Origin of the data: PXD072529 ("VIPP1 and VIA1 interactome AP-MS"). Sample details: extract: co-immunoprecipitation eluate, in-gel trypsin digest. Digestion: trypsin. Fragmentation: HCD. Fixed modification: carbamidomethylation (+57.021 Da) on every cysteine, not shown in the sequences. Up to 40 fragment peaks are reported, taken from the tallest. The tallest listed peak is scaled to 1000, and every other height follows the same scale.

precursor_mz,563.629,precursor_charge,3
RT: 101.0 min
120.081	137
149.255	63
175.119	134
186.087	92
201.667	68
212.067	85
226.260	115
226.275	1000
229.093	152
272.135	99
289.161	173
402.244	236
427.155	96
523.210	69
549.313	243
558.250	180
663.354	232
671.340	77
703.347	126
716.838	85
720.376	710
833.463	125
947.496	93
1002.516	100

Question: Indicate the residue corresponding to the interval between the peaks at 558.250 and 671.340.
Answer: A difference of 113.090 is observed; it matches leucine or isoleucine (L/I), residue mass 113.084.

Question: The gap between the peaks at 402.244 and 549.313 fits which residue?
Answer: The difference is 147.069, which corresponds to phenylalanine (F), residue mass 147.068.

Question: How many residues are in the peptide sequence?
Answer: 15 residues long.

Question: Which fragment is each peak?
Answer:
y1 175.119
y2 289.161
y3 402.244
y4 549.313
y5 663.354
y6 720.376
y7 833.463
y8 947.496
b2 229.093
b5 558.250
b6 671.340
y2-NH3 272.135
y6-NH3 703.347
b2-NH3 212.067
b4-H2O 427.155
int AN 186.087
Imm-F 120.081

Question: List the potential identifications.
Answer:
- NNSELLANLGNFINR (0.99)

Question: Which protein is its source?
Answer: methionine--tRNA ligase (CHLRE_02g087950v5, A0A2K3E124, Chlamydomonas reinhardtii), residues 578 to 592.

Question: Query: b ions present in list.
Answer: b2, b5 and b6.

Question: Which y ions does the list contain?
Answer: y1, y2, y3, y4, y5, y6, y7 and y8.

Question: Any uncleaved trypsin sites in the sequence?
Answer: No missed sites.